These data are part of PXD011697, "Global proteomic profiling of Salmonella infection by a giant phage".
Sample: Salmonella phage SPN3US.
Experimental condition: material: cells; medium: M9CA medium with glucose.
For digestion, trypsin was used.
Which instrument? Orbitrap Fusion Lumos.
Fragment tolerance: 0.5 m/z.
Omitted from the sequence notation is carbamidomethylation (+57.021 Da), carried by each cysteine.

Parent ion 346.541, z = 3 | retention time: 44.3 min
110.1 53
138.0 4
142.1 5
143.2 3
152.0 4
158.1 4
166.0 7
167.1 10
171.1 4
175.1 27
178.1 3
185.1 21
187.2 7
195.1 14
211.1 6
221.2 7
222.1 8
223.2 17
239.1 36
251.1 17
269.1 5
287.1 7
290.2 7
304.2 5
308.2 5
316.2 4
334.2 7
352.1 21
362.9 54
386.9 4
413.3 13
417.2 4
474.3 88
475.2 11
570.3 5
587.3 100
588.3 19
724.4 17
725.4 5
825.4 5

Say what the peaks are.
y1	175.1
y2	304.2
y3	417.2
y4	474.3
y5	587.3
y6	724.4
y6++	362.9
y7	825.4
y7++	413.3
y1-NH3	158.1
y2-NH3	287.1
y5-NH3	570.3
b2-H2O	195.1
a2	185.1
imm. H	110.1
y4 iso1	475.2
y5 iso1	588.3
y6 iso1	725.4

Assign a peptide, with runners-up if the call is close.
VLTHLGLER (prob. 0.99)

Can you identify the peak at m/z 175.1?
The peak at m/z 175.1 comes from y1, that is, the last residue (R), charge 1+.

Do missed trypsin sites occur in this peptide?
No, none.

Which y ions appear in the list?
y1, y2, y3, y4, y5, y6 and y7.